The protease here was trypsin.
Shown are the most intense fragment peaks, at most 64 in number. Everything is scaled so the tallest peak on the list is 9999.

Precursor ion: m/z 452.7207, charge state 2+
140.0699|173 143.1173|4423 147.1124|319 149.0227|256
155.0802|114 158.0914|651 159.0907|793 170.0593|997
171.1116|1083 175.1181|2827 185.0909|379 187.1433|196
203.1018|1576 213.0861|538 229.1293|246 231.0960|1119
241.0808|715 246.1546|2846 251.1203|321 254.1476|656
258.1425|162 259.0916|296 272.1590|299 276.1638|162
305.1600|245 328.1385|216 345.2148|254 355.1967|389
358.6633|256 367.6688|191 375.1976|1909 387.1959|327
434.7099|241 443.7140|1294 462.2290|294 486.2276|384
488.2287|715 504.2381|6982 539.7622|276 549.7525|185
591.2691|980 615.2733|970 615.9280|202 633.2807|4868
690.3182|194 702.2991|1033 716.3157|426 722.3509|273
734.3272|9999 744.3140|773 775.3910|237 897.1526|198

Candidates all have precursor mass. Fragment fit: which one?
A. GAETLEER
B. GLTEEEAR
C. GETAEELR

The answer is B, GLTEEEAR. Matched b and y ions per candidate: 1 for A, 9 for B and 1 for C.

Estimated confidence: 0.99
Peaks accounted for: 143.1173 -> a2; 158.0914 -> y1-NH3; 171.1116 -> b2; 175.1181 -> y1; 203.1018 -> int TE-CO; 213.0861 -> int TE-H2O; 229.1293 -> y2-NH3; 231.0960 -> int TE; 241.0808 -> int EE-H2O; 246.1546 -> y2; 254.1476 -> b3-H2O; 259.0916 -> int EE; 272.1590 -> b3; 358.6633 -> y6-H2O++; 367.6688 -> y6++; 375.1976 -> y3; 443.7140 -> precursor-H2O++; 486.2276 -> y4-H2O; 504.2381 -> y4; 615.2733 -> y5-H2O; 633.2807 -> y5; 716.3157 -> y6-H2O; 734.3272 -> y6